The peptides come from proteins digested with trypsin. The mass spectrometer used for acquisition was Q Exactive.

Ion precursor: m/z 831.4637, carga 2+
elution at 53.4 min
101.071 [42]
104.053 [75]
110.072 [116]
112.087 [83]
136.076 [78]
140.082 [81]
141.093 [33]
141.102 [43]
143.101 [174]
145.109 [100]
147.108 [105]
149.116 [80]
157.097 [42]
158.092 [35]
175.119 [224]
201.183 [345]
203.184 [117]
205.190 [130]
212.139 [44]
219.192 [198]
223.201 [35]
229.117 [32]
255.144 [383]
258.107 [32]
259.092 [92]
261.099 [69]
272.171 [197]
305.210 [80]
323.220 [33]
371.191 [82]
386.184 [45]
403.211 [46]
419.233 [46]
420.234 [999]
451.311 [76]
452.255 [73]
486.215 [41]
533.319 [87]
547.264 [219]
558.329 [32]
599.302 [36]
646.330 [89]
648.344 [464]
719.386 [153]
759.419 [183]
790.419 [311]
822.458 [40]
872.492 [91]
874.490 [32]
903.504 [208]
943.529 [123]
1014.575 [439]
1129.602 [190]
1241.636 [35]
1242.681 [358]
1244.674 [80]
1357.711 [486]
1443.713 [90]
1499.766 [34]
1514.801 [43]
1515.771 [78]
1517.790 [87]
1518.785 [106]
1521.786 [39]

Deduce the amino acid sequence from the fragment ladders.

A precursor at m/z 831.4637 with charge 2+ means a neutral mass of 1660.913 Da.

From a start of water plus a proton (19.018), the y ions read from the C-terminal end:
y1 175.119: +156.101 = R
y2 272.171: +97.052 = P
y3 403.211: +131.040 = M
y5 547.264: +144.053 = a gap consistent with G + S
y6 646.330: +99.066 = V
y7 759.419: +113.089 = L/I
y8 872.492: +113.073 = L/I
y9 943.529: +71.037 = A
y10 1014.575: +71.046 = A
y11 1129.602: +115.027 = D
y12 1242.681: +113.079 = L/I
What is left from the last y ion to MH+: 419.24 = D with the terminal +304.21

Beginning at a proton (1.007), read the b ions from the N-terminus:
b1 420.234: +419.227 = D with the terminal +304.21
b2 533.319: +113.085 = L/I
b3 648.344: +115.025 = D
b4 719.386: +71.042 = A
b5 790.419: +71.033 = A
b6 903.504: +113.085 = L/I

So far the sequence reads [iTRAQ8plex]-DLDAALLV<144.053>MPR, with masses in place of the unread parts. Leu and Ile weigh the same, so both are written L.

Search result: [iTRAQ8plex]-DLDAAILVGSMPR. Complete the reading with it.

GS accounts for the 144.053 gap (calc. 144.053).
Calculated mass 1660.912 Da; observed 1660.913 Da.

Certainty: secure, 99%
Peak identities: b1 = 420.234; b3 = 648.344; y10 = 1014.575; y2-NH3 = 255.144; y12 = 1242.681; b5 = 790.419; y1 = 175.119; y5 = 547.264; b6 = 903.504; y2 = 272.171; y11 = 1129.602; y7 = 759.419; b4 = 719.386; y9 = 943.529; y8 = 872.492; y6 = 646.330; b2 = 533.319; immonium R-NH3 = 112.087; int(LDAA) = 371.191; cleaved tag = 305.210; immonium M = 104.053; y3 = 403.211; y3-NH3 = 386.184; int(VG) = 157.097; parent-H2O++ = 822.458; y1-NH3 = 158.092; int(DAA) = 258.107; int(LD) = 229.117